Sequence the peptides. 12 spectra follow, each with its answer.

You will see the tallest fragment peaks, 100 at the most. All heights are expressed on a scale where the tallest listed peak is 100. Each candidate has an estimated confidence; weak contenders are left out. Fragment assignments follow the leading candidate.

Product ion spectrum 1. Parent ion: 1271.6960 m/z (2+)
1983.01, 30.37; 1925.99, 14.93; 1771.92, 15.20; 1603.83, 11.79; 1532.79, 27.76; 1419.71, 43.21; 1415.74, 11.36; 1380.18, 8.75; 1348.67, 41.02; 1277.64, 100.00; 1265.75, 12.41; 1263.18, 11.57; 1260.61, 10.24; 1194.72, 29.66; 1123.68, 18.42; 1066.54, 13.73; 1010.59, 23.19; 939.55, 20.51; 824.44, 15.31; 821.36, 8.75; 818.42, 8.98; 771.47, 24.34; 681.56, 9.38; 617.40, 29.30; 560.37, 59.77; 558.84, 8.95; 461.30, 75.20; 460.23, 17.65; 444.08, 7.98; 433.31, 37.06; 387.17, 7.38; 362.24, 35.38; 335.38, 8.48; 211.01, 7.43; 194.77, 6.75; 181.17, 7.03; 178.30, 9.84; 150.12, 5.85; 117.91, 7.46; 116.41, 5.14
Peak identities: 1277.64 [y(17)] | 461.30 [b(2)] | 560.37 [b(3)] | 1419.71 [y(19)] | 1348.67 [y(18)] | 433.31 [a(2)] | 362.24 [b(1)] | 1983.01 [y(26)] | 1194.72 [b(11)] | 617.40 [b(4)] | 1532.79 [y(20)] | 771.47 [b(6)] | 1010.59 [b(9)] | 939.55 [b(8)] | 1123.68 [b(10)] | 460.23 [y(6)] | 824.44 [y(10)] | 1771.92 [y(23)] | 1925.99 [y(25)] | 1066.54 [y(14)] | 1265.75 [b(12)] | 1603.83 [y(21)] | 1263.18 [parent-NH3++] | 1260.61 [y(17)-NH3]
First choice: (tmtpro)-GVVGPGPAAIAAPGGGGAGPPAVGGGGGR (90%)

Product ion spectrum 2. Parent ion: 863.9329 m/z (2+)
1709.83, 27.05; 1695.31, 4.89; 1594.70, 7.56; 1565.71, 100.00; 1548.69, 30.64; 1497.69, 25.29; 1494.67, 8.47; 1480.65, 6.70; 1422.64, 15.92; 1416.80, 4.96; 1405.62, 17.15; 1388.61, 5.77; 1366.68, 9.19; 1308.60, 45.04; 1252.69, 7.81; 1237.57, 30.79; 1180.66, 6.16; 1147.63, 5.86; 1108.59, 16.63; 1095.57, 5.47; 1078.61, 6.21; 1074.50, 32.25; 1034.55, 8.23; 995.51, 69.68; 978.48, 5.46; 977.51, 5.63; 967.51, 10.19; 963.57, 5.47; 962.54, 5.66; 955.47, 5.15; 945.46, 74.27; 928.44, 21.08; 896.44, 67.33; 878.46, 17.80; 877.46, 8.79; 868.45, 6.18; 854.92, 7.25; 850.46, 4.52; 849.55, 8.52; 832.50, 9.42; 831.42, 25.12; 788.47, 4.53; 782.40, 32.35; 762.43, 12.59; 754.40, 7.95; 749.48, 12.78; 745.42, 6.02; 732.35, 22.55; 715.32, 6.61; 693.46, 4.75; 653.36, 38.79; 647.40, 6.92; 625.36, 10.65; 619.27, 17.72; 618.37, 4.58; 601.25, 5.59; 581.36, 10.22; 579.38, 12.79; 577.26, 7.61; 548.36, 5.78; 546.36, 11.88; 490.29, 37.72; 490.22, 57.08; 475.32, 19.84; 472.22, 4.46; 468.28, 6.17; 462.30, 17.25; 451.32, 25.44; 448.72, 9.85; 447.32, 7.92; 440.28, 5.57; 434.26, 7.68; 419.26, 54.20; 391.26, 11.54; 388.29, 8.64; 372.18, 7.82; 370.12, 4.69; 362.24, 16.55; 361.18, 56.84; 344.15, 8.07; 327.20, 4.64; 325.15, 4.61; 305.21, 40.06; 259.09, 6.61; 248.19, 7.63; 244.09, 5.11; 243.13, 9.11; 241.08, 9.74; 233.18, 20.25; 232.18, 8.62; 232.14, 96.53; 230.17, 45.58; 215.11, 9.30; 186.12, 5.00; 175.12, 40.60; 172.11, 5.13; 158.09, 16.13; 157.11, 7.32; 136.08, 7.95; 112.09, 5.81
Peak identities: 232.14 [y(2)] | 945.46 [y(8)] | 995.51 [b(6)] | 896.44 [b(5)] | 490.22 [y(4)] | 361.18 [y(3)] | 419.26 [b(1)] | 1308.60 [y(11)] | 175.12 [y(1)] | 305.21 [intact tag] | 653.36 [b(3)] | 490.29 [b(2)] | 782.40 [b(4)] | 1074.50 [y(9)] | 1237.57 [y(10)] | 831.42 [y(7)] | 732.35 [y(6)] | 928.44 [y(8)-NH3] | 619.27 [y(5)] | 462.30 [a(2)] | 1108.59 [b(7)] | 158.09 [y(1)-NH3] | 391.26 [a(1)] | 625.36 [a(3)] | 967.51 [a(6)] | 241.08 [int EE-H2O] | 215.11 [y(2)-NH3] | 1366.68 [b(9)] | 243.13 [int LE] | 344.15 [y(3)-NH3] | 754.40 [a(4)] | 136.08 [imm Y] | 372.18 [int LEE] | 157.11 [y(1)-H2O] | 854.92 [parent-H2O++] | 259.09 [int EE] | 715.32 [y(6)-NH3] | 868.45 [a(5)] | 112.09 [imm R-NH3] | 601.25 [y(5)-H2O] | 978.48 [b(6)-NH3] | 244.09 [int EN] | 327.20 [int NVL] | 472.22 [y(4)-H2O]
First choice: (tmtpro)-NAYENVLEEEGR (99%)

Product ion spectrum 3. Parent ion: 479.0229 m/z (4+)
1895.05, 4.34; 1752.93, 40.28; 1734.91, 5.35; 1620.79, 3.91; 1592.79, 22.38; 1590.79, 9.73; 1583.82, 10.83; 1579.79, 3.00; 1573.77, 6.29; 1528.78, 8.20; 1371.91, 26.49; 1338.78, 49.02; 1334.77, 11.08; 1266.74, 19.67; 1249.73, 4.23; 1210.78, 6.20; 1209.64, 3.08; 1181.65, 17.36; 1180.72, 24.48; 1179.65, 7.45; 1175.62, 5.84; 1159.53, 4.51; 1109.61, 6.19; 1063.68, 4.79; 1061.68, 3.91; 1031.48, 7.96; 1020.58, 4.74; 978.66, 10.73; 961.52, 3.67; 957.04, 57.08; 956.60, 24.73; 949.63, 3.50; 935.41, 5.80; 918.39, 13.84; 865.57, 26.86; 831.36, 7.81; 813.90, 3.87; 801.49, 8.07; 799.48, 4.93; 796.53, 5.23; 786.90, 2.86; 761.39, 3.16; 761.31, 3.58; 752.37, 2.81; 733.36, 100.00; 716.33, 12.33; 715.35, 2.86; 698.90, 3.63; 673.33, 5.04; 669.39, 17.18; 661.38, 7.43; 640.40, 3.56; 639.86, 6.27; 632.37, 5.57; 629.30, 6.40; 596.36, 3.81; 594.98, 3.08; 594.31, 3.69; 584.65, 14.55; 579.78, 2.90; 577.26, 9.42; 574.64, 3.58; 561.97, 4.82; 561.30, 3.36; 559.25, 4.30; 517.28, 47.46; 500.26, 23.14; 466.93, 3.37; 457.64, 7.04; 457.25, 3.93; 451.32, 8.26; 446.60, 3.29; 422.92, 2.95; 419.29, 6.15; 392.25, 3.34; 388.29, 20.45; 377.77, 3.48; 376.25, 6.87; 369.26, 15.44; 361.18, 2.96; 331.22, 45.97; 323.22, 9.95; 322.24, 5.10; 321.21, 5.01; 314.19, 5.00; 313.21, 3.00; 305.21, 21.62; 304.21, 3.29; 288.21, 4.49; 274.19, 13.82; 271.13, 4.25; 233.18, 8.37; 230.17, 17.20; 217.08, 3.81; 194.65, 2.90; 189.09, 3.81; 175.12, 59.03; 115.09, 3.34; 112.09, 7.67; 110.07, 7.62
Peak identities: 733.36 [y(6)] | 175.12 [y(1)] | 957.04 [parent++] | 517.28 [y(4)] | 331.22 [y(2)] | 865.57 [b(2)] | 1180.72 [b(5)] | 500.26 [y(4)-NH3] | 305.21 [intact tag] | 369.26 [b(1)++] | 918.39 [y(8)-NH3] | 716.33 [y(6)-NH3] | 978.66 [b(3)] | 1031.48 [y(9)-NH3] | 831.36 [y(7)-NH3] | 112.09 [imm R-NH3] | 629.30 [y(5)-NH3] | 935.41 [y(8)] | 314.19 [y(2)-NH3] | 1159.53 [y(10)-NH3] | 1249.73 [b(6)-H2O] | 698.90 [b(7)++] | 313.21 [y(2)-H2O] | 579.78 [y(10)-H2O++] | 715.35 [y(6)-H2O]
First choice: (tmtpro)-K(tmtpro)QLSDSEGERR (99%)

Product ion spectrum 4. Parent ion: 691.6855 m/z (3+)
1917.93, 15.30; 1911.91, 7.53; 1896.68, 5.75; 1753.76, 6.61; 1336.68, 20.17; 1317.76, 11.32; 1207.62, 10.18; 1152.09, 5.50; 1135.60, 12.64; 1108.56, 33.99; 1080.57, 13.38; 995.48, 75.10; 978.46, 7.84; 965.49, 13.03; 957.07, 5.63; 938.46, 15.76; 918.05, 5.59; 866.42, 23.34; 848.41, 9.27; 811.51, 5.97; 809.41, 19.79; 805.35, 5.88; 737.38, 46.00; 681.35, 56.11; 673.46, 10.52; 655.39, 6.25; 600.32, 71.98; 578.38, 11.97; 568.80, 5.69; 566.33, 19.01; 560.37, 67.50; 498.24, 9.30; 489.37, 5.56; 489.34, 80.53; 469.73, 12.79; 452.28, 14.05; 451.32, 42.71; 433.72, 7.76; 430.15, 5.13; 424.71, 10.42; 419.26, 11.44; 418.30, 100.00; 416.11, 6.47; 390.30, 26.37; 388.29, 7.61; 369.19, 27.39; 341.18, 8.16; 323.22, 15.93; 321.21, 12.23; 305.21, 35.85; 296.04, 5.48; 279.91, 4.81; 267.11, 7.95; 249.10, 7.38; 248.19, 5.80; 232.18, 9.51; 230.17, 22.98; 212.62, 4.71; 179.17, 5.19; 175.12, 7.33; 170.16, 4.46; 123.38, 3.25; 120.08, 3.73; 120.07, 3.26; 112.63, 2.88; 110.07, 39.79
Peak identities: 995.48 [b(6)] | 600.32 [y(2)] | 681.35 [b(3)] | 737.38 [y(3)] | 451.32 [y(1)] | 110.07 [imm H] | 305.21 [intact tag] | 1108.56 [b(7)] | 369.19 [y(3)++] | 866.42 [y(4)] | 1336.68 [b(9)] | 809.41 [b(4)] | 566.33 [b(2)] | 938.46 [b(5)] | 1080.57 [a(7)] | 965.49 [y(5)] | 1135.60 [y(7)] | 419.26 [b(1)] | 424.71 [y(4)-H2O++] | 848.41 [y(4)-H2O] | 267.11 [int EH] | 978.46 [b(6)-NH3] | 433.72 [y(4)++] | 249.10 [int EH-H2O] | 416.11 [int EHC[+45.9877]] | 120.08 [imm F]
First choice: [+304.2071]-NFDQEGLVEHC[+45.9877]K[+304.2071] (90%)

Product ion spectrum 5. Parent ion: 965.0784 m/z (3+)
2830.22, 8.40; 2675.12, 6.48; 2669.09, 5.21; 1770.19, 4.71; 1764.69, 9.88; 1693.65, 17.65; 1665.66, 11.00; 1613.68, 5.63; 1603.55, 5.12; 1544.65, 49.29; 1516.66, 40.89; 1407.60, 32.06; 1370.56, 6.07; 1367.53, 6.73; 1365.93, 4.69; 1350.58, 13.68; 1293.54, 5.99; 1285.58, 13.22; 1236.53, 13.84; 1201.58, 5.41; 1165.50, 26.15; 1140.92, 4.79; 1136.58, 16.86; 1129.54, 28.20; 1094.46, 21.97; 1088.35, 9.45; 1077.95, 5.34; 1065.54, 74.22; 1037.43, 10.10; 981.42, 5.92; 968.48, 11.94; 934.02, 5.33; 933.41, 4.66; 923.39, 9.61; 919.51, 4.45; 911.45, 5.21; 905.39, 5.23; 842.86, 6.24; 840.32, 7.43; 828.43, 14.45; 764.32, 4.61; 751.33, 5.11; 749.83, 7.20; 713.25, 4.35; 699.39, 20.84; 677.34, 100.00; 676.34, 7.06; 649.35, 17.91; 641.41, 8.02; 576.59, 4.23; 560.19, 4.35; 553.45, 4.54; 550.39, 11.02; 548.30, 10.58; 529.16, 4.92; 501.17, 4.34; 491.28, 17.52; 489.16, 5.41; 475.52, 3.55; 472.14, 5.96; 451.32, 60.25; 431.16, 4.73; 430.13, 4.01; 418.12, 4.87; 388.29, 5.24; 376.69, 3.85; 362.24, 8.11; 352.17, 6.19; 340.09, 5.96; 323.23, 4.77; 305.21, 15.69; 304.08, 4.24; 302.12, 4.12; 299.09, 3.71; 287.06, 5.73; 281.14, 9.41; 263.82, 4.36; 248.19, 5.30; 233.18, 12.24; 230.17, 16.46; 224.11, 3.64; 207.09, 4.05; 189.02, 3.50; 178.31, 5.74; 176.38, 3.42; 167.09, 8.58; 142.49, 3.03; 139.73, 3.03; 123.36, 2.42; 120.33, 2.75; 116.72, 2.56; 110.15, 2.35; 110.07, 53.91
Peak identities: 677.34 [b(4)] | 1065.54 [y(7)-CH4SO] | 451.32 [y(1)] | 110.07 [imm H] | 1544.65 [b(15)] | 1516.66 [a(15)] | 1407.60 [b(14)] | 1129.54 [y(7)] | 1165.50 [b(10)] | 1094.46 [b(9)] | 699.39 [y(3)] | 649.35 [a(4)] | 1693.65 [b(16)] | 491.28 [b(2)] | 1136.58 [y(8)-CH4SO] | 305.21 [intact tag] | 828.43 [y(4)] | 1236.53 [b(11)] | 1350.58 [b(13)] | 1285.58 [y(9)-CH4SO] | 968.48 [y(6)-CH4SO] | 550.39 [y(2)] | 1665.66 [a(16)] | 548.30 [b(3)] | 1037.43 [b(8)] | 1764.69 [b(17)] | 923.39 [b(6)] | 362.24 [b(1)] | 287.06 [int HC[+45.9877]] | 489.16 [int PC[+45.9877]GGGA] | 905.39 [b(6)-H2O] | 418.12 [int PC[+45.9877]GGG] | 431.16 [int PGM[+15.9949]E] | 304.08 [int PC[+45.9877]G] | 302.12 [int PGM[+15.9949]]
First choice: [+304.2071]-GEGEPC[+45.9877]GGGAAGGGHC[+45.9877]APGM[+15.9949]EC[+45.9877]VK[+304.2071] (90%)

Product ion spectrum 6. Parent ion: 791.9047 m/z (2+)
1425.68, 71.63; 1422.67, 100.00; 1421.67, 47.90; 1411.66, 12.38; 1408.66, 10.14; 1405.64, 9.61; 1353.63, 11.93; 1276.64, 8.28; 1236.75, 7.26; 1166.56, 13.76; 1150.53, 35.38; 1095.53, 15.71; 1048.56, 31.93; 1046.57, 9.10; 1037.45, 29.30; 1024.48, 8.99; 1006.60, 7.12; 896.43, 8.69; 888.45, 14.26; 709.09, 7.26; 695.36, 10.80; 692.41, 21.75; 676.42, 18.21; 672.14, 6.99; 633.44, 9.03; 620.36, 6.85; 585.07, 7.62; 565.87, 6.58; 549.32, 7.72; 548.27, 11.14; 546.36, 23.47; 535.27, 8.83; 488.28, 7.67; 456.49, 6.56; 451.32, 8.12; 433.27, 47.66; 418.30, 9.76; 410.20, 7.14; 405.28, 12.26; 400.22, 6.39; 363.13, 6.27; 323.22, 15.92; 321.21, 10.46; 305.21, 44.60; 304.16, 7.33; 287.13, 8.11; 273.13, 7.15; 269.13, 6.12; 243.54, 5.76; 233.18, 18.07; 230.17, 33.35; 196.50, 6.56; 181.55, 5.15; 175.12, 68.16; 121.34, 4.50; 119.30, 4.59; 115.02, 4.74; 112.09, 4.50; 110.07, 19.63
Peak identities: 175.12 [y(1)] | 433.27 [b(1)] | 305.21 [intact tag] | 1150.53 [y(11)] | 1037.45 [y(10)] | 546.36 [b(2)] | 1095.53 [b(8)] | 888.45 [y(9)] | 1166.56 [b(9)] | 405.28 [a(1)] | 695.36 [b(3)] | 1024.48 [b(7)] | 896.43 [b(6)] | 287.13 [y(2)-NH3] | 488.28 [y(4)] | 304.16 [y(2)] | 400.22 [y(3)-NH3] | 112.09 [imm R-NH3]
First choice: [+304.2071]-QLC[+45.9877]GGSQAAIER (90%)

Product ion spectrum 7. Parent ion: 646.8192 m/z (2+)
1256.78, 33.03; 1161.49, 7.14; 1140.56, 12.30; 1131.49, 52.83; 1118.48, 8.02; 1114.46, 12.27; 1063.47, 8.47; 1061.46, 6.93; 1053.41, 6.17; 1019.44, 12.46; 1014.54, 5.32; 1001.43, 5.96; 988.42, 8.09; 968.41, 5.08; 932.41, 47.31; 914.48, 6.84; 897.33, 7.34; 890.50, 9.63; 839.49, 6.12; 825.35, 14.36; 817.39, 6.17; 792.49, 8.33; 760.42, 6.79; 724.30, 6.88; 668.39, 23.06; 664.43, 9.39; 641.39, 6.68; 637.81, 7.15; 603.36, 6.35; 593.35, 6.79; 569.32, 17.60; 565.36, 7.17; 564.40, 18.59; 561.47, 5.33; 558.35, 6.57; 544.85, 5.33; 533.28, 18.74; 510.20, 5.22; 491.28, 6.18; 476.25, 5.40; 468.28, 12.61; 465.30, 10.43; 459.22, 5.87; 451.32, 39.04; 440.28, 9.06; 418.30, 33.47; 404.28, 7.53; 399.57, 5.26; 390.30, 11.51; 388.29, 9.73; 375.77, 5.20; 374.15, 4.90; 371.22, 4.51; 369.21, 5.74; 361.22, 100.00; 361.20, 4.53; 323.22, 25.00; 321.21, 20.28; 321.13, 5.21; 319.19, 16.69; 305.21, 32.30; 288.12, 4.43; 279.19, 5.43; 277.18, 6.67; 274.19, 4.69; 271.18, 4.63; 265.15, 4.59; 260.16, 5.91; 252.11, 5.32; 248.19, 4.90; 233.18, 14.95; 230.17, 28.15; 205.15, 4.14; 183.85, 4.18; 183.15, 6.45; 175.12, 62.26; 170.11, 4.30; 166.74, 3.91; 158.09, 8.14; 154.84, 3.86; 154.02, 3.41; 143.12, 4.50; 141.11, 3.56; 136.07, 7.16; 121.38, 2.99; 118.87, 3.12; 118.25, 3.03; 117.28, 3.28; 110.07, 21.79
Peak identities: 361.22 [y(3)] | 175.12 [y(1)] | 932.41 [b(5)] | 305.21 [intact tag] | 668.39 [b(3)] | 569.32 [b(2)] | 825.35 [y(7)] | 468.28 [b(1)] | 1019.44 [b(6)] | 440.28 [a(1)] | 158.09 [y(1)-NH3] | 136.07 [imm Y] | 637.81 [parent-H2O++] | 724.30 [y(6)] | 817.39 [b(4)] | 1001.43 [b(6)-H2O] | 459.22 [y(4)-NH3] | 476.25 [y(4)] | 274.19 [y(2)]
First choice: [+304.2071]-YTVC[+45.9877]DSVR (90%)

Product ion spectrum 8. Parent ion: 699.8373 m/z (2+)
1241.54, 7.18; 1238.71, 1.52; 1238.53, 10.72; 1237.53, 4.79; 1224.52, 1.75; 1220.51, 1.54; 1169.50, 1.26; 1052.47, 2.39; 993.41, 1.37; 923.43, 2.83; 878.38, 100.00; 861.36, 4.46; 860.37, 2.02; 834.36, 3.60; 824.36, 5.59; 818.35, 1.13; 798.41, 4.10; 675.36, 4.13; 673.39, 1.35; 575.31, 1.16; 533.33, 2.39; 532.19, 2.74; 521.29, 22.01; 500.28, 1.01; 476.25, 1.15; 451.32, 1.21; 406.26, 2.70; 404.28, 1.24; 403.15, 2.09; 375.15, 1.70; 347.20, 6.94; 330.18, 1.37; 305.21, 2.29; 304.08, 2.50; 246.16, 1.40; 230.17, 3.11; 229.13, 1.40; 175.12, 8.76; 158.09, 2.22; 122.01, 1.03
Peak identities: 878.38 [y(8)] | 521.29 [b(2)] | 175.12 [y(1)] | 347.20 [y(3)] | 824.36 [b(5)] | 861.36 [y(8)-NH3] | 675.36 [b(4)] | 923.43 [b(6)] | 532.19 [int PGC[+45.9877]VE] | 406.26 [b(1)] | 304.08 [int PGC[+45.9877]] | 1052.47 [b(7)] | 305.21 [intact tag] | 158.09 [y(1)-NH3] | 403.15 [int PGC[+45.9877]V] | 860.37 [y(8)-H2O] | 246.16 [y(2)] | 229.13 [y(2)-NH3] | 330.18 [y(3)-NH3] | 993.41 [y(9)] | 575.31 [y(5)] | 476.25 [y(4)]
First choice: [+304.2071]-TDPGC[+45.9877]VETAR (90%)

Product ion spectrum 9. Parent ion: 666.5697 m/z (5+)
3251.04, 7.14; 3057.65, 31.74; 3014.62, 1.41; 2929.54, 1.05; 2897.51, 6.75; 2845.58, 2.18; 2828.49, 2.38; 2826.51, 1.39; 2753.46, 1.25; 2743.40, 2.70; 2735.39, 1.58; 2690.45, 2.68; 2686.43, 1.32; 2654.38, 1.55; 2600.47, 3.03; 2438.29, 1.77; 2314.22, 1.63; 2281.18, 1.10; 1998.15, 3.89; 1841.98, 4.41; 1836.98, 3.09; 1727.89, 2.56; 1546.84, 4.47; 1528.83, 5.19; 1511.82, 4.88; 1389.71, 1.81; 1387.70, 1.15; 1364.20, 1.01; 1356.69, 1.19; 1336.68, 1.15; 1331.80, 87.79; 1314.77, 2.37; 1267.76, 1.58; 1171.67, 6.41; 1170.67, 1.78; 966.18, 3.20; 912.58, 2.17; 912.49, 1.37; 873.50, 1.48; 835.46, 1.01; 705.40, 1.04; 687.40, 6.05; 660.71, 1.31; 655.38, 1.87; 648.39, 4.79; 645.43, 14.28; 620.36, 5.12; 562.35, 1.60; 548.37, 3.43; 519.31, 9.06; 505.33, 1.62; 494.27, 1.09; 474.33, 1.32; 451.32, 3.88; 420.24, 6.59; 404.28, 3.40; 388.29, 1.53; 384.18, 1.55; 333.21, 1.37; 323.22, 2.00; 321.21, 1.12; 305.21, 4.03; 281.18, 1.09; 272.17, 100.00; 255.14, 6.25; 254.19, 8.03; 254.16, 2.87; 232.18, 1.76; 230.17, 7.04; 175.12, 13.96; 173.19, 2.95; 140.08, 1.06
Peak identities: 272.17 [y(2)] | 3057.65 [b(20)] | 175.12 [y(1)] | 255.14 [y(2)-NH3] | 620.36 [b(3)] | 1511.82 [b(9)] | 305.21 [intact tag] | 404.28 [b(1)] | 254.16 [y(2)-H2O] | 1727.89 [b(11)] | 2845.58 [b(18)] | 655.38 [b(7)++] | 2314.22 [b(16)] | 505.33 [b(2)] | 562.35 [b(5)++]
First choice: (tmtpro)-VTDAK(tmtpro)GESDTDRTTVEVK(tmtpro)PDPR (99%)

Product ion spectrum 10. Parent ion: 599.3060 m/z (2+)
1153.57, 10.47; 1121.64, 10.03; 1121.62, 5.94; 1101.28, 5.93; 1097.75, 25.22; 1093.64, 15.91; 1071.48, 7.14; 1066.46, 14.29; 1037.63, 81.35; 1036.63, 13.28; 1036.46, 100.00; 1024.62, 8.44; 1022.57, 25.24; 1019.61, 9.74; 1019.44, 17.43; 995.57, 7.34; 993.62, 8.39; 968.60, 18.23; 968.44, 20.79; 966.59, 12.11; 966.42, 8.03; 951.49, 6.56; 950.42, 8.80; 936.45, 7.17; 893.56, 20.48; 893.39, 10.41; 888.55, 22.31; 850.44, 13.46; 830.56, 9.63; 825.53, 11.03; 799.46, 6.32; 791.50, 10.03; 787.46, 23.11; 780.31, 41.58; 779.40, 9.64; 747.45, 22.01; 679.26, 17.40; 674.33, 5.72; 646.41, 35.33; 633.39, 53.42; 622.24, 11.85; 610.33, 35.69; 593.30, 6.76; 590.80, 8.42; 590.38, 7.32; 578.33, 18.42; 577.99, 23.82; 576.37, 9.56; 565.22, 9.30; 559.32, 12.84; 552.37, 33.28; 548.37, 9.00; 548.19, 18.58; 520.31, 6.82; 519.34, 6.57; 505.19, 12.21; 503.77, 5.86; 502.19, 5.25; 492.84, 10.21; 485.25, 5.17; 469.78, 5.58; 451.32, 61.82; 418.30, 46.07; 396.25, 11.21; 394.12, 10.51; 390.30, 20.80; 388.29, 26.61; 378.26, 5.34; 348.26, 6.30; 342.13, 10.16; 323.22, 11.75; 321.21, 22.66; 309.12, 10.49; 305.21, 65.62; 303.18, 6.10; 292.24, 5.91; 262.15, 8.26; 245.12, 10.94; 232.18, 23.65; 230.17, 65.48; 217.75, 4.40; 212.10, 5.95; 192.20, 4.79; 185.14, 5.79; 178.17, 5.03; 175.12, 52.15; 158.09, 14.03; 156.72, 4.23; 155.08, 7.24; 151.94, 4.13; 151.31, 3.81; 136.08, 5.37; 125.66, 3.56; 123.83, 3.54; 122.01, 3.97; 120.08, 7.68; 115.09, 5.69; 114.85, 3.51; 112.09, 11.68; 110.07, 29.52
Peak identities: 305.21 [intact tag] | 633.39 [b(4)] | 175.12 [y(1)] | 418.30 [b(1)] | 780.31 [y(8)] | 787.46 [b(6)] | 390.30 [a(1)] | 548.19 [y(5)-NH3] | 679.26 [y(7)] | 158.09 [y(1)-NH3] | 622.24 [y(6)] | 112.09 [imm R-NH3] | 245.12 [y(2)-NH3] | 394.12 [y(3)-NH3] | 576.37 [b(3)] | 565.22 [y(5)] | 548.37 [a(3)] | 262.15 [y(2)] | 519.34 [b(2)] | 212.10 [int GGP]
First choice: [+304.2071]-LTGGPGC[+45.9877]SR (90%)

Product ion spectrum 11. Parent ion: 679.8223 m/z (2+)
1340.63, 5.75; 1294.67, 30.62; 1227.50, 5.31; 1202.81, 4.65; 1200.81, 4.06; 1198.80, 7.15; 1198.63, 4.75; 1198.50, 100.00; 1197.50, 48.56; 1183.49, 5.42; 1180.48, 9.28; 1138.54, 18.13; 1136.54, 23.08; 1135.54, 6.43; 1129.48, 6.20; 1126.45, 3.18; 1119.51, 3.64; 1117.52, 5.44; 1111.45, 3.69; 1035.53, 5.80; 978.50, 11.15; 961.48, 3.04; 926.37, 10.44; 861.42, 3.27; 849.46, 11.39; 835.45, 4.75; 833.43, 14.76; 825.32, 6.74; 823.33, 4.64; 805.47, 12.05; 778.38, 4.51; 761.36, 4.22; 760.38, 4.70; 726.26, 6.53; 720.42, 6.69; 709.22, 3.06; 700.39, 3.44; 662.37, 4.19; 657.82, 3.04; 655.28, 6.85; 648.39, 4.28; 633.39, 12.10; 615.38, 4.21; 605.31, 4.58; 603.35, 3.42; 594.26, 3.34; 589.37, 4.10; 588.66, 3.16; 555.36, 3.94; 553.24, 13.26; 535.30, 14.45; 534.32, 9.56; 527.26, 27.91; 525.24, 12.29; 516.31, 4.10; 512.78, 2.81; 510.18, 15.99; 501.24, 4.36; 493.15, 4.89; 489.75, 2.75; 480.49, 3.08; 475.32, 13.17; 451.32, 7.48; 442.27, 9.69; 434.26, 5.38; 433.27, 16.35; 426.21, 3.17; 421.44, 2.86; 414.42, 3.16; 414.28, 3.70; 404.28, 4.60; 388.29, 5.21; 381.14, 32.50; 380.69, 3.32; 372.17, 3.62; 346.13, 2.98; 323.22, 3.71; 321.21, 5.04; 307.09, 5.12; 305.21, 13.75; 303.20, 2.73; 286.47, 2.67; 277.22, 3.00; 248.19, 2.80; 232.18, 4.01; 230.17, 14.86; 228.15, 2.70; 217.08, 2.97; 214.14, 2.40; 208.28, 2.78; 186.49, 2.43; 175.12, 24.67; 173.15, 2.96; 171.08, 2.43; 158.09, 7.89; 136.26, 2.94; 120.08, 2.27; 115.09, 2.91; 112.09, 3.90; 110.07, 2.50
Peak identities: 381.14 [y(3)] | 175.12 [y(1)] | 433.27 [b(1)] | 510.18 [y(4)] | 305.21 [intact tag] | 633.39 [b(3)] | 849.46 [b(5)] | 978.50 [b(6)] | 926.37 [y(8)] | 534.32 [b(2)] | 158.09 [y(1)-NH3] | 825.32 [y(7)] | 720.42 [b(4)] | 726.26 [y(6)] | 1035.53 [b(7)] | 307.09 [y(2)-NH3] | 493.15 [y(4)-NH3] | 615.38 [b(3)-H2O] | 516.31 [b(2)-H2O] | 112.09 [imm R-NH3] | 709.22 [y(6)-NH3] | 961.48 [b(6)-NH3] | 346.13 [int SEE]
First choice: [+304.2071]-QTVSEEGC[+45.9877]R (90%)

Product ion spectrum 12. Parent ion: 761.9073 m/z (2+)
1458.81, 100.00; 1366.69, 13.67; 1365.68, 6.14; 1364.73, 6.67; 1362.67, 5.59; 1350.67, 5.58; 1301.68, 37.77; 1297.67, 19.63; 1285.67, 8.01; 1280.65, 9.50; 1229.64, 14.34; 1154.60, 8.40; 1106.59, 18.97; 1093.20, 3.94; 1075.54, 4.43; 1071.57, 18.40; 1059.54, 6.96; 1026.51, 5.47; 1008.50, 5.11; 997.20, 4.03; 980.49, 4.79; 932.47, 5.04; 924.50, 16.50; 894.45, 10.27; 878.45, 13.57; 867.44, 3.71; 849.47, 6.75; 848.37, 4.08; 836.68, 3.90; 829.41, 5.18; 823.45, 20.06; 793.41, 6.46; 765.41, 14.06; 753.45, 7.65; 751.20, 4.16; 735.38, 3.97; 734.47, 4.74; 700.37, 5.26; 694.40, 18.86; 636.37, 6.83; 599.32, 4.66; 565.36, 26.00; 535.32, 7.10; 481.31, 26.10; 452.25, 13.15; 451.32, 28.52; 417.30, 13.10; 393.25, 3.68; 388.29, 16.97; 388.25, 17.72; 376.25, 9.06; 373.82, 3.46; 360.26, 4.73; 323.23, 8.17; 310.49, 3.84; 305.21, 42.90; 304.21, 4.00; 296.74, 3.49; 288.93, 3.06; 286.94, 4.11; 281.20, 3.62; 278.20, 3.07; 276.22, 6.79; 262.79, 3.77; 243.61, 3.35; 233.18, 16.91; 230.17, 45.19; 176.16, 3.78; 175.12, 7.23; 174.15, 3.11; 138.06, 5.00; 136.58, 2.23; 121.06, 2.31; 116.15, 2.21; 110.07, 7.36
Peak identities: 305.21 [intact tag] | 451.32 [y(1)] | 565.36 [y(2)] | 823.45 [y(4)] | 694.40 [y(3)] | 1071.57 [y(6)] | 924.50 [y(5)] | 765.41 [b(4)-CH4SO] | 452.25 [b(1)] | 894.45 [b(5)-CH4SO] | 535.32 [b(2)-CH4SO] | 636.37 [b(3)-CH4SO] | 700.37 [b(3)] | 829.41 [b(4)] | 1008.50 [b(6)-CH4SO] | 599.32 [b(2)]
First choice: (tmtpro)-M(ox)FTEENK(tmtpro) (99%)

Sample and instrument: Taxonomy: Mus musculus. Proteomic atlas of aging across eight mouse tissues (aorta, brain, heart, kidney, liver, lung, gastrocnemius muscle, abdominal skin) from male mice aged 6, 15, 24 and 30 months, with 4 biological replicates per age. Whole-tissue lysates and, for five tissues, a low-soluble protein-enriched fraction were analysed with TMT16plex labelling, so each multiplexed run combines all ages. Digest: trypsin. Tandem mass spectra were obtained on Orbitrap Fusion Lumos.